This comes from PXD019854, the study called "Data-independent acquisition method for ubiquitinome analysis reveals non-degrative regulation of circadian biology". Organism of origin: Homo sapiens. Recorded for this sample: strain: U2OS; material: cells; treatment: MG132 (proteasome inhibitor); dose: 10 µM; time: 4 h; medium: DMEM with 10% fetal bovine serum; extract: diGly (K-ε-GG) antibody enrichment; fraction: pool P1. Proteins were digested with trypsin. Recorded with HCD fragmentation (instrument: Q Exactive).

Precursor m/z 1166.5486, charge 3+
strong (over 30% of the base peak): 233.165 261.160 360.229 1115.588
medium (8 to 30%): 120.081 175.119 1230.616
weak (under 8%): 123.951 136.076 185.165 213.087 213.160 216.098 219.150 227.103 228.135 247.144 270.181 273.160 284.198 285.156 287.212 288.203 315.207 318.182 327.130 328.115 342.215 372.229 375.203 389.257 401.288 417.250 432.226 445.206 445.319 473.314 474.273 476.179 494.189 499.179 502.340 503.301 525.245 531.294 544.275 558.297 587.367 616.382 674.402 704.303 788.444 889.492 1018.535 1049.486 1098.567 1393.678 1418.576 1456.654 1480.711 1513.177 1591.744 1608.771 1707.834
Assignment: LFVIGGGPDDNTC(+57.02)SDK(+114.04)VQSYDPETNSWLLR (confident)
PTMs: carbamidomethylation on C13 and a diglycine remnant of ubiquitin on K16
Molecular formula: C151H229N41O53S
Precursor error: +1.0 ppm
Share of listed intensity explained: 89%
Backbone bonds with an ion: 17 of 29
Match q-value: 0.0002
Measured neutral mass: 3496.624 Da
Fragment assignments: b2+ = 261.160, b3+ = 360.229, a2+ = 233.165, y9+ = 1115.588, immonium F = 120.081, y1+ = 175.119, y10+ = 1230.616, internal VI-CO = 185.165, y12+ = 1480.711, y7+ = 889.492, internal FVIG = 417.250, y2+ = 288.203, y3+ = 401.288, immonium Y = 136.076, y13+ = 1608.771, y11+ = 1393.678, y9++ = 558.297, y5+ = 674.402, internal FV = 247.144, y4+ = 587.367, y6+ = 788.444, internal VQ = 228.135, internal FV-CO = 219.150, a4+ = 445.319, y13-NH3+ = 1591.744, internal VI = 213.160, b3-H2O+ = 342.215, y8+ = 1018.535, internal QSYD = 494.189, internal VIG = 270.181, internal GGPD = 327.130, internal SDK(+114.04)V = 544.275, internal IGGG = 285.156, internal SDK(+114.04) = 445.206, b4+ = 473.314, y9-NH3+ = 1098.567, internal NT = 216.098, y14+ = 1707.834, internal PE = 227.103, internal PD = 213.087, y26++ = 1513.177, internal PDD = 328.115